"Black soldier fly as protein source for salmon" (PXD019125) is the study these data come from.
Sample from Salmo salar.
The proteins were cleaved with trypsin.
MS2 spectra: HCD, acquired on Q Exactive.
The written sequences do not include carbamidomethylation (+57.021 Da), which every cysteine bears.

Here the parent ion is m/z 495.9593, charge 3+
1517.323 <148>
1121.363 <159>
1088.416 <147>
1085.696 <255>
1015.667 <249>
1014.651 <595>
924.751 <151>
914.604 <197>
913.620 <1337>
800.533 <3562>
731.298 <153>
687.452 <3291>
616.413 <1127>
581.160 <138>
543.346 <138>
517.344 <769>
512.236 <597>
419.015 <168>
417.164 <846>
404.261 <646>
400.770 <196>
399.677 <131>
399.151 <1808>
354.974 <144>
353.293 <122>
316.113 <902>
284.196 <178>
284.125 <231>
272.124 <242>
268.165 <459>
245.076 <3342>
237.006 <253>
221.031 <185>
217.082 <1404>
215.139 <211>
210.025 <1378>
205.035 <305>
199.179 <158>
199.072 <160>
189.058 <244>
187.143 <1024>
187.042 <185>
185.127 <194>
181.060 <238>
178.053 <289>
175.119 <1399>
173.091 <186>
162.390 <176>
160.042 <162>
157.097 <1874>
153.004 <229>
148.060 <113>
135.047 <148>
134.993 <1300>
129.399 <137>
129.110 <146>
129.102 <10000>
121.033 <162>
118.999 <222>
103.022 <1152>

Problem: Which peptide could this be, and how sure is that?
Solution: GVDEATIIAVLTKR
Confidence: 0.99

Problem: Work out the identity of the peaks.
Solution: y1 (175.119) | y3 (404.261) | y4 (517.344) | y5 (616.413) | y6 (687.452) | y7 (800.533) | y7++ (400.770) | y8 (913.620) | y10 (1085.696) | b2 (157.097) | b3 (272.124) | a2 (129.102) | internal AT (173.091) | internal IA (185.127) | internal TI-CO (187.143) | internal TI (215.139) | internal DE-CO (217.082) | internal DE (245.076) | internal IAV (284.196) | internal DEA (316.113) | internal DEAT (417.164)

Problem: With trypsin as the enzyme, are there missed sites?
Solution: Yes, 1; the enzyme did not cut after K13.

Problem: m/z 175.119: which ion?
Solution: The peak at m/z 175.119 is assigned to y1, which represents the last residue (R), charge 1+.